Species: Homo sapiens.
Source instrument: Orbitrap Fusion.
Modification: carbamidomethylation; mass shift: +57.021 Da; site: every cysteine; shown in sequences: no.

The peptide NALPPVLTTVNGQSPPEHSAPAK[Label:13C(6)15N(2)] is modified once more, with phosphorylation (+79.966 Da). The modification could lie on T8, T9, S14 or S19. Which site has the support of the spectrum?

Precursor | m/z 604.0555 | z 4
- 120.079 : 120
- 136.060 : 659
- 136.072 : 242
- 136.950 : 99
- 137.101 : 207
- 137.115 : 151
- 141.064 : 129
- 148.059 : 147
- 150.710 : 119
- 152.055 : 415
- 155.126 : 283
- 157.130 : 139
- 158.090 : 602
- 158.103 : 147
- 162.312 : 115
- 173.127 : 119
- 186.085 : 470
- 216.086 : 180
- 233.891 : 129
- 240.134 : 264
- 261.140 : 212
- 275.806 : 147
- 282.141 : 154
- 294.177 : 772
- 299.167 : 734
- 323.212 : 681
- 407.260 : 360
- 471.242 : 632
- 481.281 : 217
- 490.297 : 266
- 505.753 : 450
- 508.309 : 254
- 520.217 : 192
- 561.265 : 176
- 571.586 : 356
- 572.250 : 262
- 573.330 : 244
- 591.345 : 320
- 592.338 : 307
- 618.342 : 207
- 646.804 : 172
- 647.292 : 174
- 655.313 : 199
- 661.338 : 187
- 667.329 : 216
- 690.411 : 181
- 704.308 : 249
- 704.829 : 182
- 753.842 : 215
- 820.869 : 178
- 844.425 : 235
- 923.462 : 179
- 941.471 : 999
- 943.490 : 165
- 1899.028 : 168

Putting the modification on S14 matches y12++ at 647.292, y13++ at 704.308 and y14++ at 753.842; putting it on T9 does not. Localization to S14 is in line with y9++ at 471.242, y8 at 844.425 and y9 at 941.471; localization to S19 is not. Ion evidence (y12++ at 647.292, y13++ at 704.308 and y14++ at 753.842) fits S14, not T8. It sits on S14: NALPPVLTTVNGQS[Phospho]PPEHSAPAK[Label:13C(6)15N(2)].

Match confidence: near certain, 99%
Peak labels: 941.471: y9, 294.177: PPV internal, 299.167: b3, 323.212: y3, 471.242: y9++, 158.090: a2, 186.085: b2, 505.753: y10-H3PO4++, 407.260: LPPV internal, 592.338: b6, 155.126: y1, 240.134: APA internal, 508.309: PPVLT internal, 704.308: y13++, 844.425: y8, 481.281: y5, 753.842: y14++, 618.342: y6, 655.313: y13-H3PO4++, 704.829: y14-H3PO4++, 923.462: y9-H2O, 647.292: y12++, 282.141: y8+++, 137.115: y1-H2O